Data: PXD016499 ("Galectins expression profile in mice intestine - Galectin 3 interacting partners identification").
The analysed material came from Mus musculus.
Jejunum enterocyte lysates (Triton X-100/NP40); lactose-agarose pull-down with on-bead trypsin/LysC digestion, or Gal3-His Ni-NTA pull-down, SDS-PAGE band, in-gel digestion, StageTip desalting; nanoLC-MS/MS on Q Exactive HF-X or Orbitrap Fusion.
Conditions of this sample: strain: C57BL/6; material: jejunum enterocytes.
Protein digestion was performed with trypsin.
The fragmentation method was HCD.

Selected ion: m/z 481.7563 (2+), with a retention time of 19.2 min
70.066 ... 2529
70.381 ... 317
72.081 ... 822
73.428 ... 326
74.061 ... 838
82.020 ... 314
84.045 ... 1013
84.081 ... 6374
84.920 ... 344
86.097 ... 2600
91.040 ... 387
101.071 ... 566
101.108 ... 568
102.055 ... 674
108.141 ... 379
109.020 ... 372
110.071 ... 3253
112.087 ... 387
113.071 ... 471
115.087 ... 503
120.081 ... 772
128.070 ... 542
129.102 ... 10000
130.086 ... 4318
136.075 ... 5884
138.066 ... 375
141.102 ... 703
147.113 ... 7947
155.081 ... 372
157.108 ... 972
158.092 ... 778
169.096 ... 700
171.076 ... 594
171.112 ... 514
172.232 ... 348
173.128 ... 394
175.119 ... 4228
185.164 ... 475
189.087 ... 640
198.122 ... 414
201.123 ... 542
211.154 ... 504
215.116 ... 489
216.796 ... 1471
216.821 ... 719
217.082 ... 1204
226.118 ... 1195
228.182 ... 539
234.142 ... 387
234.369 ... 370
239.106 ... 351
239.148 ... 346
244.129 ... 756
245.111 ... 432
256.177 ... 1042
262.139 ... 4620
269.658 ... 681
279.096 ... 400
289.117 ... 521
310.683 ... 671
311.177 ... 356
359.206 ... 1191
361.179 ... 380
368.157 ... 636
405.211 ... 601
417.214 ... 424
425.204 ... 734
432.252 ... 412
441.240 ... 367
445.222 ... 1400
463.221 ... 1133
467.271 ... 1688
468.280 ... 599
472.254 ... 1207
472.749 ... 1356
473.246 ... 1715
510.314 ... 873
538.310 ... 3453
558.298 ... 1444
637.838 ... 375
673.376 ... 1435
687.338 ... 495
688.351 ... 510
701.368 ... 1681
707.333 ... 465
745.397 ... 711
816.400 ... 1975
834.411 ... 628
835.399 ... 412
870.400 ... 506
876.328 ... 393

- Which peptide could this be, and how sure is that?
  RVPNAYDK
Probability: 99%

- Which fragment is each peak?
  y(1)-18 129.102 | y(1) 147.113 | imm K-17 84.081 | imm Y 136.075 | y(2) 262.139 | y(1)-17 130.086 | b(5) 538.310 | imm P 70.066 | b(7) 816.400 | precursor-17^2+ 473.246 | b(4) 467.271 | b(6) 701.368 | a(6) 673.376 | precursor-18^2+ 472.749 | b(2) 256.177 | a(5) 510.314 | imm V 72.081 | y(2)-18 244.129 | y(3) 425.204 | b(5)^2+ 269.658 | imm K 101.108 | a(2) 228.182 | y(6) 707.333 | y(2)-17 245.111 | b(4)^2+ 234.142 | imm R-17 112.087 | b(2)-17 239.148

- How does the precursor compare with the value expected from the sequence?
  Referenced to the computed m/z of 481.7563, the error is -0.1 ppm.

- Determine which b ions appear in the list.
  b2, b4, b5, b6 and b7.

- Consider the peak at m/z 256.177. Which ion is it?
  m/z 256.177: b(2), the first 2 residues (RV), charge 1+.

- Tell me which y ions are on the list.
  y1, y2, y3 and y6.